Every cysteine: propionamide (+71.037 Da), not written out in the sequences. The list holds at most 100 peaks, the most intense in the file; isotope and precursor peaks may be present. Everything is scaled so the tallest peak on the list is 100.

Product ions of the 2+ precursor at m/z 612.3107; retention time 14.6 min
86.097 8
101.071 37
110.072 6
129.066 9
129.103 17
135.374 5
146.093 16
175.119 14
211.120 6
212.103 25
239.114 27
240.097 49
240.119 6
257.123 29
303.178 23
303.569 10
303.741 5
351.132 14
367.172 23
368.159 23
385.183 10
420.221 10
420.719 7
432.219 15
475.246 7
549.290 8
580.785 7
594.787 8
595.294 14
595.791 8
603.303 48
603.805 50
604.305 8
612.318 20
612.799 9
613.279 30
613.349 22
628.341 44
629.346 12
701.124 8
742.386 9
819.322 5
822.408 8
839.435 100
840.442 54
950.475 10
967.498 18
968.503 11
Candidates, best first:
#1 QQQPNPVEQR, probability 0.99
Calculated mass: 1222.6054 Da | Explained intensity: 74% | Backbone bonds with an ion: 7 of 9 | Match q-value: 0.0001 | Protein: Myotubularin (MTM1, A6QLT4) | Residues: 547-556 | Taxon: Bos taurus | Observed mass: 1222.607 Da
Fragment ions:
a1	101.071
y1	175.119
internal PN	212.103
b2-H2O	239.114
b2-NH3	240.097
b2-H2O 13C	240.119
b2	257.123
y2	303.178
b3-H2O	367.172
b3-NH3	368.159
b3	385.183
y7 2+	420.221
y7 2+ 13C	420.719
y3	432.219
y8-H2O 2+	475.246
precursor-H2O 2+	603.303
precursor-NH3 2+	603.805
precursor-NH3 2+ 13C	604.305
y5	628.341
y5 13C	629.346
y6	742.386
y7-NH3	822.408
y7	839.435
y7 13C	840.442
y8-NH3	950.475
y8	967.498
y8 13C	968.503

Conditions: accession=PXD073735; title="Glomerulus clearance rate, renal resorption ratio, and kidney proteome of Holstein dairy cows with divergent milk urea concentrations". The sample analysed here came from Bos taurus. Experimental condition: strain: German Holstein; material: kidney cortex and medulla; medium: total mixed ration, 15% crude protein. The sample was digested using trypsin. Instrument used: Q Exactive HF.